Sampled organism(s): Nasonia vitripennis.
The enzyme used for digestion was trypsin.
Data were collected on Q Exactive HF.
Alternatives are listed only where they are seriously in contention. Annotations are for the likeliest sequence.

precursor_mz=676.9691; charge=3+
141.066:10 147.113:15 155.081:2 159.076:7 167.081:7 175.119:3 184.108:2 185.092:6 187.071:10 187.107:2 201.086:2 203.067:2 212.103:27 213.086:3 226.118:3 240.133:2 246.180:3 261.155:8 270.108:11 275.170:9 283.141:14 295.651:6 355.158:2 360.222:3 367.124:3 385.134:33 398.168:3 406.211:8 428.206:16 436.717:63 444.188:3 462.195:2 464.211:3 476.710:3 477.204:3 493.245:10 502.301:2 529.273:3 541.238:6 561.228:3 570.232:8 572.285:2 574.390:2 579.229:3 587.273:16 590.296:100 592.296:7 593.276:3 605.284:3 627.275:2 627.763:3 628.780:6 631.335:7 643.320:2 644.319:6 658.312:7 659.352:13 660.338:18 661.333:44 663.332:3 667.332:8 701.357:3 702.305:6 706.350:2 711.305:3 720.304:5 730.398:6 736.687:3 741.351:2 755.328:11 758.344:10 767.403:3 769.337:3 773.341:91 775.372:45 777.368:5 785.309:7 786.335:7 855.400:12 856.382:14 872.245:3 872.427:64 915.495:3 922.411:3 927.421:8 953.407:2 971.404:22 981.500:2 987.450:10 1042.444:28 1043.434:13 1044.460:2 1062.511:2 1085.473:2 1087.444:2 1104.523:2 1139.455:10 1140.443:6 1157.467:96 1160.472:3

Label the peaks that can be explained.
[(147.113, "y1"), (275.170, "y3"), (406.211, "y4"), (493.245, "y5"), (590.296, "y6"), (295.651, "y6 2+"), (661.333, "y7"), (775.372, "y8"), (872.427, "y9"), (436.717, "y9 2+"), (987.450, "y10"), (628.780, "y13 2+"), (187.071, "b2"), (529.273, "b5"), (658.312, "b6"), (773.341, "b7"), (927.421, "b9"), (464.211, "b9 2+"), (1042.444, "b10"), (1157.467, "b11"), (627.763, "b12 2+"), (720.304, "b14 2+"), (572.285, "y6-H2O"), (643.320, "y7-H2O"), (758.344, "y8-NH3"), (855.400, "y9-NH3"), (428.206, "y9-NH3 2+"), (355.158, "b4-H2O"), (755.328, "b7-H2O"), (1139.455, "b11-H2O"), (1140.443, "b11-NH3"), (570.232, "b11-H2O 2+"), (711.305, "b14-H2O 2+"), (159.076, "a2"), (155.081, "int. PG"), (167.081, "int. PS-H2O"), (184.108, "int. PN-CO"), (185.092, "int. PS"), (187.107, "int. SV"), (203.067, "int. DS"), (212.103, "int. PN"), (213.086, "int. DP"), (270.108, "int. DPG"), (283.141, "int. PNA"), (385.134, "int. DPGD"), (398.168, "int. DPNA"), (444.188, "int. PSMGA")]

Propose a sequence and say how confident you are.
  ADSVREDPGDDPNAPSMGAK (0.99)

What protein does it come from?
Bifunctional glutamate/proline--tRNA ligase (A0A7M7QFY7), residues 1647 to 1666.

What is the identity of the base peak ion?
m/z 590.296 is due to y6, that is, the last 6 residues (PSMGAK), charge 1+.